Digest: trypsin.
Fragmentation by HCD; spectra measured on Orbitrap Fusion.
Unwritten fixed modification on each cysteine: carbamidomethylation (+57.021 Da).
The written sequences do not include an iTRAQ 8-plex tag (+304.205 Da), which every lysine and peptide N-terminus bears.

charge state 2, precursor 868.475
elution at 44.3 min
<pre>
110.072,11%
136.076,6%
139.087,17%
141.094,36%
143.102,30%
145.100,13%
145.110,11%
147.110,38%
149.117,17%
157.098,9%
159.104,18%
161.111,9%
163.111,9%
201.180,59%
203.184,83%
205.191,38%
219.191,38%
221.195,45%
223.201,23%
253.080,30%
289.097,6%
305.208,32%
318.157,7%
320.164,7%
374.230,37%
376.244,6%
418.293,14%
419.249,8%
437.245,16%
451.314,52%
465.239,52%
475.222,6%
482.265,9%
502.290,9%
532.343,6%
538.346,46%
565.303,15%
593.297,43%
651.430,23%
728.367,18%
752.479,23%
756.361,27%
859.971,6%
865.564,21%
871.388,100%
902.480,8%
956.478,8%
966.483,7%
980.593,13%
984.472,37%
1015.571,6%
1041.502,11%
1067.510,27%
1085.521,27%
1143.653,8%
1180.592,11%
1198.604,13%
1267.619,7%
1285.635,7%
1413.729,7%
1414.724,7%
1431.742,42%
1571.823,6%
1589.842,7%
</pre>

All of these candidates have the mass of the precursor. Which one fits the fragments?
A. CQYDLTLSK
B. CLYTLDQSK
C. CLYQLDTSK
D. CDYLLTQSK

(A)

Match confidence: 99%
Annotation: 871.388 b4, 465.239 b1, 451.314 y1, 538.346 y2, 593.297 b2, 984.472 b5, 1085.521 b6, 1067.510 b6-H2O, 756.361 b3, 752.479 y4, 651.430 y3, 865.564 y5, 728.367 a3, 437.245 a1, 565.303 a2, 1198.604 b7, 980.593 y6, 1180.592 b7-H2O, 1143.653 y7, 956.478 a5, 1285.635 b8, 1267.619 b8-H2O, 136.076 imm Y, 859.971 precursor-NH3 2+